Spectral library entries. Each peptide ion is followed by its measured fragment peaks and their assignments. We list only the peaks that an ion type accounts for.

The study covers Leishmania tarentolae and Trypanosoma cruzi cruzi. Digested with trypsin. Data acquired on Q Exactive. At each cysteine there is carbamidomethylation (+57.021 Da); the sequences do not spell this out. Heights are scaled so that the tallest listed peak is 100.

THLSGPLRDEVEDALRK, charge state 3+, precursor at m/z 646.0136
147.113	2	y1+
211.119	11	a2+
221.103	4	b2-H2O+
223.155	3	int(HL-CO)
239.114	100	b2+
251.150	7	int(HL)
334.188	4	b3-H2O+
352.197	32	b3+
421.219	2	b4-H2O+
439.231	4	b4+
487.336	14	y4+
602.365	3	y5+
603.317	3	b11++
612.331	5	y16+++
612.662	7	y16+++ isotope
640.014	2	p-H2O+++
720.891	3	y12++
731.402	2	y6+
749.401	6	y13++
783.917	2	y14-H2O++
784.410	2	y14-NH3++
792.921	35	y14++
840.460	4	y15-H2O++
849.463	52	y15++
1074.542	3	y9+
ID confidence: 99%

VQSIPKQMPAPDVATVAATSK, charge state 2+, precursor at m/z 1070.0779
211.107	7	b2-NH3+
226.154	42	int(PK)
228.134	41	b2+
234.145	13	y2+
297.155	46	b3-H2O+
315.166	47	b3+
335.191	17	y3+
354.212	13	int(PKQ)
400.256	7	a4+
406.229	13	y4+
410.239	27	b4-H2O+
428.251	7	b4+
477.267	33	y5+
485.252	40	int(PKQM)
646.838	6	b12++
653.343	17	int(PKQMPA)
677.383	15	y7+
748.418	9	y8+
763.447	10	b7-H2O+
773.401	10	b15-H2O++
781.456	21	b7+
847.481	13	y9+
847.953	5	y17-NH3++
848.454	8	y17-NH3++ isotope
856.456	82	y17++
856.955	96	y17++ isotope
895.471	6	b8-NH3+
912.494	22	b8+
956.506	6	y19++
1059.573	23	y11+
1080.577	10	b10+
1227.656	100	y13+
1292.667	5	b12+
1358.698	28	y14+
1469.732	12	y15-NH3+
1486.751	11	y15+
1487.748	12	y15+ isotope
1614.834	8	y16+
1711.908	73	y17+
ID confidence: 99%

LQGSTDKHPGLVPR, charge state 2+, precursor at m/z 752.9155
175.120	23	y1+
242.150	36	b2+
272.172	25	y2+
541.348	18	y5+
638.397	100	y6+
775.460	45	y7+
849.420	45	b8-H2O+
903.553	20	y8+
1263.676	25	y12+
ID confidence: 99%

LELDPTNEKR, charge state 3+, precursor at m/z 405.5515
84.045	4	imm. E-H2O
84.082	24	imm. K-NH3
86.097	100	imm. L/I
88.040	3	imm. D
102.055	10	imm. E
112.087	2	imm. R-NH3
158.094	2	y1-NH3+
171.113	24	int(PT-CO)
175.119	22	y1+
181.097	3	int(PT-H2O)
199.108	14	int(PT)
201.125	7	int(LD-CO)
215.139	39	a2+
225.124	6	b2-H2O+
229.118	4	int(LD)
243.134	15	b2+
303.215	7	y2+
372.706	11	y6++
529.276	2	y4-NH3+
546.297	10	y4+
647.349	10	y5+
727.370	3	y6-NH3+
744.403	20	y6+
859.427	6	y7+
ID confidence: 99%